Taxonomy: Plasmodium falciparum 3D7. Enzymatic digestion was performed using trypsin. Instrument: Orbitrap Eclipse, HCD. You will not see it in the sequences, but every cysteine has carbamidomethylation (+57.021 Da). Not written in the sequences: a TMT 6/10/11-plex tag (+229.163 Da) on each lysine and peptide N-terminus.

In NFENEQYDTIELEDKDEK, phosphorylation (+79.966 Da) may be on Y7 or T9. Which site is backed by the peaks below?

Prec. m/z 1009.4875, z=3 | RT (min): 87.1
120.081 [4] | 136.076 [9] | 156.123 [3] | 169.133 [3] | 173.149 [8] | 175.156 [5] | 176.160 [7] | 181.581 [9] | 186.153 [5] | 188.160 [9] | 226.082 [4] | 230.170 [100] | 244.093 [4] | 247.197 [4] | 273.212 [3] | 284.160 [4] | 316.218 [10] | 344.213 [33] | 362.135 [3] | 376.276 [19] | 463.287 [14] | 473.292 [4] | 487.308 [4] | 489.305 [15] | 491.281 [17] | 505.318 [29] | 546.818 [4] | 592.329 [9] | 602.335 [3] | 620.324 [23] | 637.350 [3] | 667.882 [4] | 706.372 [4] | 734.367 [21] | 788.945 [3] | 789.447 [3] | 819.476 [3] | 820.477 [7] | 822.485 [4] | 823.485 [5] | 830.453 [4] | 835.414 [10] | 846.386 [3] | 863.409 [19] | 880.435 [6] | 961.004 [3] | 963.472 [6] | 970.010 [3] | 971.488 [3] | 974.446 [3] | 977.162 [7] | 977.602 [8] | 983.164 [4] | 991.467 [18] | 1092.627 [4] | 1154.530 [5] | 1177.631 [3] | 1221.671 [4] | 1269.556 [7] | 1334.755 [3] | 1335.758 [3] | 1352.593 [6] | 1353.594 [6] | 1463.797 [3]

b(7) at 1154.530 and b(8) at 1269.556 will fit T9 but will not fit Y7. The site is T9, that is, NFENEQYDT[Phospho]IELEDKDEK.

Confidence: 0.99
Marked peaks: [(376.276, "y(1)"), (505.318, "y(2)"), (977.602, "y(4)"), (489.305, "y(4)++"), (1092.627, "y(5)"), (546.818, "y(5)++"), (1221.671, "y(6)"), (1334.755, "y(7)"), (667.882, "y(7)++"), (1463.797, "y(8)"), (788.945, "y(9)++"), (344.213, "b(1)"), (491.281, "b(2)"), (620.324, "b(3)"), (734.367, "b(4)"), (863.409, "b(5)"), (991.467, "b(6)"), (1154.530, "b(7)"), (1269.556, "b(8)"), (487.308, "y(2)-H2O"), (602.335, "y(3)-H2O"), (846.386, "b(5)-NH3"), (974.446, "b(6)-NH3"), (1352.593, "b(9)-H3PO4"), (316.218, "a(1)"), (463.287, "a(2)"), (592.329, "a(3)"), (706.372, "a(4)"), (835.414, "a(5)"), (963.472, "a(6)"), (226.082, "internal EN-H2O"), (244.093, "internal EN"), (473.292, "internal DK"), (120.081, "Imm-F"), (136.076, "Imm-Y"), (230.170, "tag ion"), (789.447, "y(9)++ 13C"), (1335.758, "y(7) 13C"), (1353.594, "b(9)-H3PO4 13C")]